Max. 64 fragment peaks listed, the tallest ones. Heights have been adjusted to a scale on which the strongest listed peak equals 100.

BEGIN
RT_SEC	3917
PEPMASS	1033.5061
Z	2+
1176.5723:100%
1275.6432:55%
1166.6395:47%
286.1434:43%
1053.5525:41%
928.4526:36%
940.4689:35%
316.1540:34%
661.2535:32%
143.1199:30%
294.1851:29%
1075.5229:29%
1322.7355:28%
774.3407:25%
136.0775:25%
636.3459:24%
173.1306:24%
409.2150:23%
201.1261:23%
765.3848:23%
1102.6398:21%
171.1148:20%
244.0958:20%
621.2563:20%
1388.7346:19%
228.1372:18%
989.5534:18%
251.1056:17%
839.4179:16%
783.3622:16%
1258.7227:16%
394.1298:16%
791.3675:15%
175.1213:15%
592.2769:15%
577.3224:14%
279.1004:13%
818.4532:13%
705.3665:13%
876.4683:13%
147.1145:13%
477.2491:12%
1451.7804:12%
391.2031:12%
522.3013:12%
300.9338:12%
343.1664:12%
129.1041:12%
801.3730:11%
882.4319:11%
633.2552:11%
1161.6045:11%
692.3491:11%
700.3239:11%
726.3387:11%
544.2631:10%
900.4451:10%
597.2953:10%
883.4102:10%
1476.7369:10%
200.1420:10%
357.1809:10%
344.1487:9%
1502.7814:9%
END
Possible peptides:
1. GIDYDNLVTFYENLDFK, 0.99
Modified residues: none | Monoisotopic mass: 2064.9680 Da | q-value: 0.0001 | Observed mass: 2064.998 Da | Order taken from the database: G1-I2, Y4-D5
Ions assigned:
- 129.1041: y1-H2O
- 136.0775: Imm-Y
- 143.1199: a2
- 147.1145: y1
- 171.1148: b2
- 173.1306: internal VT-CO
- 200.1420: internal NL-CO
- 201.1261: internal VT
- 228.1372: internal NL
- 244.0958: internal EN
- 251.1056: internal DY-CO
- 279.1004: internal DY
- 286.1434: b3
- 294.1851: y2
- 343.1664: internal DNL
- 357.1809: internal ENL
- 391.2031: y3-H2O
- 394.1298: internal DYD
- 409.2150: y3
- 522.3013: y4
- 636.3459: y5
- 661.2535: b6-NH3
- 765.3848: y6
- 774.3407: b7-NH3
- 791.3675: b7
- 928.4526: y7
- 1075.5229: y8
- 1176.5723: y9
- 1275.6432: y10
- 1388.7346: y11
- 1502.7814: y12

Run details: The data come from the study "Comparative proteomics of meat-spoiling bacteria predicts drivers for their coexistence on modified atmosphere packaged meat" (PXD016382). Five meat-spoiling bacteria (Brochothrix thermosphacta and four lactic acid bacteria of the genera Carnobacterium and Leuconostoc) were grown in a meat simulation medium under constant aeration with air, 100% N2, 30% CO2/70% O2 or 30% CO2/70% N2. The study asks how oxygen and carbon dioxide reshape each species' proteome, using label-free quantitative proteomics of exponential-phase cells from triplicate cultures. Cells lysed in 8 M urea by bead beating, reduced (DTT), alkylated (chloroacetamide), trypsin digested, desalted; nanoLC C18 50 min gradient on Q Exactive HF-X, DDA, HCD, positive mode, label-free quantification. Sample conditions: material: bacterial cells; medium: meat simulation medium; time: exponential growth phase. Peptides were produced with trypsin as the protease. For these measurements the instrument was Q Exactive HF-X and fragmentation was done by HCD.